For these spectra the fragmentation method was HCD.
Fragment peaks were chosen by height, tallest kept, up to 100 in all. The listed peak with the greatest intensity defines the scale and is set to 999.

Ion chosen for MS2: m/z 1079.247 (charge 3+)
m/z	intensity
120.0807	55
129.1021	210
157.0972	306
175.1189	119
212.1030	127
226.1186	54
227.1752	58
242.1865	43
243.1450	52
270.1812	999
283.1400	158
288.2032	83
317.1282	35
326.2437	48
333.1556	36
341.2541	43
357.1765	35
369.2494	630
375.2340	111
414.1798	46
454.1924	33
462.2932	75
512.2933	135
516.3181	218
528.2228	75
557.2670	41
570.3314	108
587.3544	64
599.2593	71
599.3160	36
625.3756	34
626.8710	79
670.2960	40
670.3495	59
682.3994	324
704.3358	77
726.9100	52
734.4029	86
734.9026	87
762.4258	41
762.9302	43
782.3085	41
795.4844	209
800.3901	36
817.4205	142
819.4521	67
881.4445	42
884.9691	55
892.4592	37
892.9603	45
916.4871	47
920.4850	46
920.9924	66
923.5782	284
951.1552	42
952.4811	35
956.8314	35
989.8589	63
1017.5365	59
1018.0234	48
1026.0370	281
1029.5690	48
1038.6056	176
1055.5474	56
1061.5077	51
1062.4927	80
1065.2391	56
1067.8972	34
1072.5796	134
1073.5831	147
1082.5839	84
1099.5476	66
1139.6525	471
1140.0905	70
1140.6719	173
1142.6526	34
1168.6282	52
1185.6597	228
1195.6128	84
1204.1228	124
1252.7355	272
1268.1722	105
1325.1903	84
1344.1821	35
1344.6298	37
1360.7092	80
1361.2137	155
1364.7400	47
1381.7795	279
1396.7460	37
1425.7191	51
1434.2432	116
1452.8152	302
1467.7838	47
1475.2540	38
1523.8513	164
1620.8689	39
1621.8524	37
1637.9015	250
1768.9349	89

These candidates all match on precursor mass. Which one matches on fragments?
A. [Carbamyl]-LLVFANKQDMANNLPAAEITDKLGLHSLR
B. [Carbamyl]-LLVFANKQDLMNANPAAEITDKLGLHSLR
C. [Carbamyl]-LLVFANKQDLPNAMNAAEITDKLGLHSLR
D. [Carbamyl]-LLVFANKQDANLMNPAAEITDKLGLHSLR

Answer: C
b and y ions matched to peaks: 34 for A, 36 for B, 43 for C and 34 for D.

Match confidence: 0.99
Ions assigned: 120.0807: imm(F), 129.1021: a1, 157.0972: b1, 175.1189: y1, 212.1030: int. PN, 242.1865: a2, 243.1450: int. NK, 270.1812: b2, 283.1400: int. PNA, 288.2032: y2, 317.1282: int. NAM, 333.1556: int. FAN, 341.2541: a3, 357.1765: int. QDL, 369.2494: b3, 375.2340: y3, 414.1798: int. PNAM, 462.2932: y8++, 512.2933: y4, 516.3181: b4, 528.2228: int. PNAMN, 570.3314: y10++, 587.3544: b5, 599.2593: int. PNAMNA, 625.3756: y5, 626.8710: y11++, 682.3994: y6, 726.9100: y13++, 734.4029: b13++, 734.9026: b13++ 13C, 762.4258: y14++, 762.9302: y14++ 13C, 795.4844: y7, 819.4521: y15++, 884.9691: y16++, 892.4592: b16++, 892.9603: b16++ 13C, 920.4850: y17++, 920.9924: y17++ 13C, 923.5782: y8, 1026.0370: y19++, 1038.6056: y9, 1055.5474: b9-NH3, 1072.5796: b9, 1073.5831: b9 13C, 1082.5839: y20++, 1139.6525: y10, 1140.0905: y21++, 1168.6282: b10-NH3, 1185.6597: b10, 1195.6128: y22-NH3++, 1204.1228: y22++, 1252.7355: y11, 1268.1722: y23++, 1325.1903: y24++, 1360.7092: y25++, 1361.2137: y25++ 13C, 1364.7400: y12-NH3, 1381.7795: y12, 1396.7460: b12, 1425.7191: y26-NH3++, 1434.2432: y26++, 1452.8152: y13, 1467.7838: b13, 1475.2540: y27-NH3++, 1523.8513: y14, 1620.8689: y15-NH3, 1637.9015: y15, 1768.9349: y16